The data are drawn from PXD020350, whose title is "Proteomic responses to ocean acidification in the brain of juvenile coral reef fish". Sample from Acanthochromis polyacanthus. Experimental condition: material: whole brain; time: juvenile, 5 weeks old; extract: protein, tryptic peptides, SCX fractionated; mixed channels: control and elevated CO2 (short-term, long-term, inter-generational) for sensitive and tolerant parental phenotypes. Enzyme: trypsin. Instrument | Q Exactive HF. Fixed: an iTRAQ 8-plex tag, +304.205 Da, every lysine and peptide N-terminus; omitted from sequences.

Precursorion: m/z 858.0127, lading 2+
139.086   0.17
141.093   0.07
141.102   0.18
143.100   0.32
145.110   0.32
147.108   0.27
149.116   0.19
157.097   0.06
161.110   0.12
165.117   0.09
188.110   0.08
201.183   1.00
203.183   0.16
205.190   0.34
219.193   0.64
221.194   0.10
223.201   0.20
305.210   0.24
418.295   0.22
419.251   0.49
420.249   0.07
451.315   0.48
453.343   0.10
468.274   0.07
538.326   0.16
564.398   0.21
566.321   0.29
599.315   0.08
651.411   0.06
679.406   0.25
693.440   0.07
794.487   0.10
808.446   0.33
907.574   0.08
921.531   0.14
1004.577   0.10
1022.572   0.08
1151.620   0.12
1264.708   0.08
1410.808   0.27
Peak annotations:
  305.210 cleaved tag
  419.251 b1+
  451.315 y1+
  538.326 a2+
  564.398 y2+
  566.321 b2+
  651.411 a3+
  679.406 b3+
  693.440 y3+
  794.487 y4+
  808.446 b4+
  907.574 y5+
  921.531 b5+
  1022.572 b6+
  1151.620 b7+
  1264.708 b8+
Sequence: NFLELTELK
Chance of being right: 99%
Precursor mass error: -1.0 ppm | Share of listed intensity explained: 38% | Observed mass: 1714.011 Da